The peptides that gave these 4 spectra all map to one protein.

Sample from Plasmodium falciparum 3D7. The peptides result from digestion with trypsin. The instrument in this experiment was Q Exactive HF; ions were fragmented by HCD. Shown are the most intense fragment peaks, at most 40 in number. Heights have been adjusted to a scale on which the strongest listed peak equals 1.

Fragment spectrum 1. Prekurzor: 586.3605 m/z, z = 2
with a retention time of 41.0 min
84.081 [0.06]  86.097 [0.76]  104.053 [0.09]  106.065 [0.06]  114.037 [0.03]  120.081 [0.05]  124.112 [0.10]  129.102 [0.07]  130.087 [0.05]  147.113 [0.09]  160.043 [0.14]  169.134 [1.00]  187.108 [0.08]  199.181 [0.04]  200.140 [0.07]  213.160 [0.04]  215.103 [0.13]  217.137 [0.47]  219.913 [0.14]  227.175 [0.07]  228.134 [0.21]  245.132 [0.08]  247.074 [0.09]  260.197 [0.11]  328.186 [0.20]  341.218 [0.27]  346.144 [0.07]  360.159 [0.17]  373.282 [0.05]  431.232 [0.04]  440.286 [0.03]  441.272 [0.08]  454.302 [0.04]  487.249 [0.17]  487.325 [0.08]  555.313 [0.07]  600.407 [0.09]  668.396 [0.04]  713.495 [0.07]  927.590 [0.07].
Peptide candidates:
#1 LMDVILNILK [99%]
Assignments: 147.113 [y1], 260.197 [y2], 373.282 [y3], 487.325 [y4], 600.407 [y5], 713.495 [y6], 927.590 [y8], 245.132 [b2], 360.159 [b3], 129.102 [y1-H2O], 130.087 [y1-NH3], 217.137 [a2], 328.186 [internal-DVI], 341.218 [internal-ILN], 346.144 [internal-MDV], 440.286 [internal-VILN], 441.272 [internal-DVIL], 454.302 [internal-ILNI], 84.081 [Imm-K-NH3], 86.097 [Imm-L/I], 104.053 [Imm-M]

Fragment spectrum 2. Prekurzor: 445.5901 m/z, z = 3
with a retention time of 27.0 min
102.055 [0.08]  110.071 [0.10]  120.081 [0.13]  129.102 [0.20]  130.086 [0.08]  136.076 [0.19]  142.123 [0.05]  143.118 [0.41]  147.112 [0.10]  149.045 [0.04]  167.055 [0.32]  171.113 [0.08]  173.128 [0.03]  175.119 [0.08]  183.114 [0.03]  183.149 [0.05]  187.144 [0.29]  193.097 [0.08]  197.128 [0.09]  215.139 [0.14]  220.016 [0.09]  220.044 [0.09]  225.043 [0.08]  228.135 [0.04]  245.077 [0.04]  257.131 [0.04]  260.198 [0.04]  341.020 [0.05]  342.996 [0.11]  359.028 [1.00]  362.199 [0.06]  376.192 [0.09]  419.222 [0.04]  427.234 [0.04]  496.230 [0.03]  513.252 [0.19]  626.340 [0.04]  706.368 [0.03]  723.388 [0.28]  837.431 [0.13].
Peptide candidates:
#1 GLLTINPLHSNR [99%]
Assignments: 175.119 [y1], 376.192 [y3], 513.252 [y4], 257.131 [y4 2+], 626.340 [y5], 723.388 [y6], 362.199 [y6 2+], 837.431 [y7], 419.222 [y7 2+], 171.113 [b2], 496.230 [y4-NH3], 706.368 [y6-NH3], 143.118 [a2], 110.071 [Imm-H]

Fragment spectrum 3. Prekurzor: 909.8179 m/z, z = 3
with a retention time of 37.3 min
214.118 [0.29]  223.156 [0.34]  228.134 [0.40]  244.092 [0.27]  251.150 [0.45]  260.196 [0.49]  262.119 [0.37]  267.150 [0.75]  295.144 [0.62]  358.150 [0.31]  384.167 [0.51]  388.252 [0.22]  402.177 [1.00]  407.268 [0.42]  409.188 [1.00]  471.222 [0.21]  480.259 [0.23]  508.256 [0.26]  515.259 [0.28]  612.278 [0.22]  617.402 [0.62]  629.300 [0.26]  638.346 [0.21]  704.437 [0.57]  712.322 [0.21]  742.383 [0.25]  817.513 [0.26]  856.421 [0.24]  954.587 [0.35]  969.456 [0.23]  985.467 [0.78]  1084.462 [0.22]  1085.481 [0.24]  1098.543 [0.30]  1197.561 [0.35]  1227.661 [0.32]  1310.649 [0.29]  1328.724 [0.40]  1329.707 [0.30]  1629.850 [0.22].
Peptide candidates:
#1 YTHLNLNEISTLTSGEHLSPIFLK [99%]
Assignments: 260.196 [y2], 407.268 [y3], 617.402 [y5], 704.437 [y6], 817.513 [y7], 954.587 [y8], 1227.661 [y11], 1328.724 [y12], 402.177 [b3], 515.259 [b4], 629.300 [b5], 742.383 [b6], 856.421 [b7], 985.467 [b8], 1098.543 [b9], 384.167 [b3-H2O], 612.278 [b5-NH3], 223.156 [internal-HL-CO], 228.134 [internal-LN], 244.092 [internal-NE], 251.150 [internal-HL]

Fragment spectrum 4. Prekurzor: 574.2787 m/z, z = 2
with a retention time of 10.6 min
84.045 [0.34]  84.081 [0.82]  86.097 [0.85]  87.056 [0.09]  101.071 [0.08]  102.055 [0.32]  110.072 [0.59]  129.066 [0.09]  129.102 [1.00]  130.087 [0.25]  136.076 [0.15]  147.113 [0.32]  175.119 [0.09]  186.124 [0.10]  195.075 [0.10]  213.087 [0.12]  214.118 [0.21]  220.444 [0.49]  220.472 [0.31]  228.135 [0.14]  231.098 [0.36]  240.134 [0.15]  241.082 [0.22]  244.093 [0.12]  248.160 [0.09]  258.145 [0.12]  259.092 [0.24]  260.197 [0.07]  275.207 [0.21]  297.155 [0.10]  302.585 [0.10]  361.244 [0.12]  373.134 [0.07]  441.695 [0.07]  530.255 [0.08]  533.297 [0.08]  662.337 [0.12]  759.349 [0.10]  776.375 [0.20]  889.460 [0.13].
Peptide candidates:
#1 EELNEEEKK [99%]
Assignments: 147.113 [y1], 275.207 [y2], 533.297 [y4], 662.337 [y5], 776.375 [y6], 889.460 [y7], 259.092 [b2], 129.102 [y1-H2O], 130.087 [y1-NH3], 258.145 [y4-H2O 2+], 759.349 [y6-NH3], 241.082 [b2-H2O], 102.055 [a1], 231.098 [a2], 373.134 [internal-NEE], 84.045 [Imm-E-H2O], 84.081 [Imm-K-NH3], 86.097 [Imm-L/I], 87.056 [Imm-N]

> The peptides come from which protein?
26S proteasome regulatory subunit RPN1, putative (PF3D7_0205900, O96153).

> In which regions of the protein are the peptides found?
EELNEEEKK (33-41), LMDVILNILK (254-263), YTHLNLNEISTLTSGEHLSPIFLK (321-344), GLLTINPLHSNR (828-839).

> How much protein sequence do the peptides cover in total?
The covered part amounts to 55 of 966 residues (6%).